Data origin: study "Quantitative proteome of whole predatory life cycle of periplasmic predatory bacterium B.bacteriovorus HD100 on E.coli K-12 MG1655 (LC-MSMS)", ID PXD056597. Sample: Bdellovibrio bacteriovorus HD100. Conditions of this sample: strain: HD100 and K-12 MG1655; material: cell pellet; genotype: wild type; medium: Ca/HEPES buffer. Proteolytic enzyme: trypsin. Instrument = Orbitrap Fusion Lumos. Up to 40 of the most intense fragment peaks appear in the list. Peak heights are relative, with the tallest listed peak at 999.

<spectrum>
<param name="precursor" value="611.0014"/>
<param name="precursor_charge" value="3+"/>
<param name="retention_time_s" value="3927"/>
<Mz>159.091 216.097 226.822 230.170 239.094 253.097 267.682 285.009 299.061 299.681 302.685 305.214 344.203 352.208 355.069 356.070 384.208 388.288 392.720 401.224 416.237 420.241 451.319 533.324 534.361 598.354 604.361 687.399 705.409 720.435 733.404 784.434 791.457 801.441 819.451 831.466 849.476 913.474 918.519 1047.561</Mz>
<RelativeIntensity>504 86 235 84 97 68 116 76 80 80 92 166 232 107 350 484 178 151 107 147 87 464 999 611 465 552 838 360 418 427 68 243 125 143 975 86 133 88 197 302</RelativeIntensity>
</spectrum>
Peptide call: (+304.21)-DIATNVEWM(+15.99)K(+304.21)
Confidence: 99%
Next best: none close
Theoretical neutral mass: 1829.9843 Da
Mass error: -1.0 ppm
Share of listed intensity explained: 74%
Bond coverage: 9 of 9
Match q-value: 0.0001
From protein: Peptidoglycan-associated lipoprotein (pal, Q6MQ51)
Protein positions: 80-89
Fragment ions: [(451.319, "y1"), (819.451, "b5"), (604.361, "b3"), (533.324, "b2"), (598.354, "y2"), (159.091, "imm W"), (420.241, "b1"), (720.435, "y3-CH4SO"), (705.409, "b4"), (687.399, "b4-H2O"), (1047.561, "b7"), (784.434, "y3"), (918.519, "b6"), (384.208, "y3-NH3(2+)"), (305.214, "intact tag"), (801.441, "b5-H2O"), (849.476, "y4-CH4SO"), (791.457, "a5"), (267.682, "y2-CH4SO(2+)"), (392.720, "y3(2+)"), (913.474, "y4"), (216.097, "TN internal"), (299.681, "y2(2+)")]